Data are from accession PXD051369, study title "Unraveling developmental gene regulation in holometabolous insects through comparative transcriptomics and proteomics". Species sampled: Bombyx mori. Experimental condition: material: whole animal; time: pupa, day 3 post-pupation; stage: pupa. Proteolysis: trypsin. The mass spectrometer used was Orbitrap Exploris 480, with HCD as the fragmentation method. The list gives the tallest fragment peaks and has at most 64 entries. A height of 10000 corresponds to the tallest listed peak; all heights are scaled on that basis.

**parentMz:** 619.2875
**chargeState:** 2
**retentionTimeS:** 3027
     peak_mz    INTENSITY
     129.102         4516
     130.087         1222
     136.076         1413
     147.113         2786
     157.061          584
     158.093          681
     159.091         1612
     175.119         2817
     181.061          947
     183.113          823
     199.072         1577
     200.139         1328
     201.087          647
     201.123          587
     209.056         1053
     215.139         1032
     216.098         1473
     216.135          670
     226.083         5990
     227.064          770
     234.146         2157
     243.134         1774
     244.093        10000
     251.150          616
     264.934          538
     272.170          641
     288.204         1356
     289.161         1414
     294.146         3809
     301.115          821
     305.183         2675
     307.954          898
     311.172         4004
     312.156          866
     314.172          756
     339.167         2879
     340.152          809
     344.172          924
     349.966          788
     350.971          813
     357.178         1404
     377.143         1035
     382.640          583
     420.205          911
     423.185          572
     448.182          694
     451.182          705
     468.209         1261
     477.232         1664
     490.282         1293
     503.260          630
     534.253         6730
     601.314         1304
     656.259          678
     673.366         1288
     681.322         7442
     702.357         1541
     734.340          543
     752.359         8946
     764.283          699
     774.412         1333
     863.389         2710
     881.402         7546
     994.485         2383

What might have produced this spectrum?
ENIEAFGGDASK - 99%

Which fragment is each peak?
y1-H2O at 129.102; y1-NH3 at 130.087; y1 at 147.113; internal EA at 201.087; internal IE-CO at 215.139; a2 at 216.098; y2-H2O at 216.135; b2-H2O at 226.083; b2-NH3 at 227.064; y2 at 234.146; internal IE at 243.134; b2 at 244.093; internal GGDA at 301.115; y3 at 305.183; internal IEA at 314.172; b3-H2O at 339.167; b3-NH3 at 340.152; b3 at 357.178; b4-H2O at 468.209; y5 at 477.232; y6 at 534.253; y7 at 681.322; y8 at 752.359; y9-H2O at 863.389; y9 at 881.402; y10 at 994.485

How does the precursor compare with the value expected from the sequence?
The error is -1.5 ppm, given a calculated m/z of 619.2884.

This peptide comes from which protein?
Carboxylic ester hydrolase (A0A8R2AJI1), residues 184 to 195; number of other genes with the same peptide: 2.

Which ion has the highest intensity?
m/z 244.093 = b2; the first 2 residues (EN), charge 1+.

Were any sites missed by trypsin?
Missed sites: 0.